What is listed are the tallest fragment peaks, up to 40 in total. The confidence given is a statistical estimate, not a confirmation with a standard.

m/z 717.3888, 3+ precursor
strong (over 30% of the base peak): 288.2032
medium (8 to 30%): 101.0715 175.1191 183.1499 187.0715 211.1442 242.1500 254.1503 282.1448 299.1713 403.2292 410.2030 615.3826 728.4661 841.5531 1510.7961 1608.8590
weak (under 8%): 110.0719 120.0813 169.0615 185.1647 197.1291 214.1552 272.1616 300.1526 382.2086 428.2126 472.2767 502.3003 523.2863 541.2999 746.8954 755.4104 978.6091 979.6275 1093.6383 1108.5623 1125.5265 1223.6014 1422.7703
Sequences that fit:
* EGIQLVSGGTDNHLILVDLR isolated at M+1, toss-up
* EGIQLVSGGTDN[Deamidated]HLILVDLR, toss-up
Protein match: Serine hydroxymethyltransferase (glyA, P39148)
Protein's organism: Bacillus subtilis
Measured neutral mass: 2149.145 Da (M+1 peak)
Identified fragments for the first candidate:
175.12,y1
288.20,y2
403.23,y3
502.30,y4
615.38,y5
728.47,y6
841.55,y7
978.61,y8
1422.77,y13
755.41,y14++
1608.86,y15
187.07,b2
300.15,b3
428.21,b4
541.30,b5
746.90,y14-NH3++
169.06,b2-H2O
282.14,b3-H2O
410.20,b4-H2O
523.29,b5-H2O
272.16,a3
214.16,int IQ-CO
242.15,int IQ
299.17,int GIQ
101.07,immonium Q
110.07,immonium H

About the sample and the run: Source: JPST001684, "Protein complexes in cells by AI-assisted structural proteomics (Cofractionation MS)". The sample analysed here came from Bacillus subtilis subsp. subtilis str. 168. Recorded for this sample: strain: 168. The proteins had been digested by trypsin. Instrument = Q Exactive.